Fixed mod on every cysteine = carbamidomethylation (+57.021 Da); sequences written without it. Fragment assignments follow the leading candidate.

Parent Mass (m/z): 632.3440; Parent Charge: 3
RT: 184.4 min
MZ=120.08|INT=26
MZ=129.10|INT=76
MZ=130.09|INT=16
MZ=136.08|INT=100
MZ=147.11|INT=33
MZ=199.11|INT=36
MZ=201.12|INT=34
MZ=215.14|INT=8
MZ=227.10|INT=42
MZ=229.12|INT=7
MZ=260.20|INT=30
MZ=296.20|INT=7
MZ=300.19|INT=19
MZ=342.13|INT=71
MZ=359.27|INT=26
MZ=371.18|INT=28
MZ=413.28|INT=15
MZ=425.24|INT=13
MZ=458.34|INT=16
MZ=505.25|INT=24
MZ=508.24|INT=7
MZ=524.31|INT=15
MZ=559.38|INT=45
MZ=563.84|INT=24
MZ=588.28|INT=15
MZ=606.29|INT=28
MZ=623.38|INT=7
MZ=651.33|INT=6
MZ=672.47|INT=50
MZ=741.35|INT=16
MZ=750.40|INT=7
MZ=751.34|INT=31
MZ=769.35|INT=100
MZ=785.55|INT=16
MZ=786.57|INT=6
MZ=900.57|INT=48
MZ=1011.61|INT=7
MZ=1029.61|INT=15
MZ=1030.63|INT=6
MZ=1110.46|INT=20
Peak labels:
769.35  b7
136.08  imm(Y)
129.10  y1-H2O
342.13  internal PED
672.47  y6
900.57  y8
559.38  y5
227.10  internal PE
199.11  internal PE-CO
201.12  internal TV
147.11  y1
751.34  b7-H2O
260.20  y2
606.29  b6
359.27  y3
120.08  imm(F)
505.25  b5
563.84  y10^2+
1110.46  b10
300.19  internal TVV
741.35  a7
130.09  y1-NH3
785.55  y7
458.34  y4
1029.61  y9
413.28  internal LTVV
588.28  b6-H2O
215.14  internal LT
229.12  internal DL
508.24  internal KDTY
1011.61  y9-H2O
Interpretation: GGFKDTYPEDLLTVVLK (prob. 0.99)
Theoretical neutral mass: 1894.0088 Da; Precursor error: +0.7 ppm; Bond coverage: 12 of 16; Residues whose order the peaks leave open: G1-D5

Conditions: Enzymatic digestion was performed using trypsin. Instrument | Q Exactive.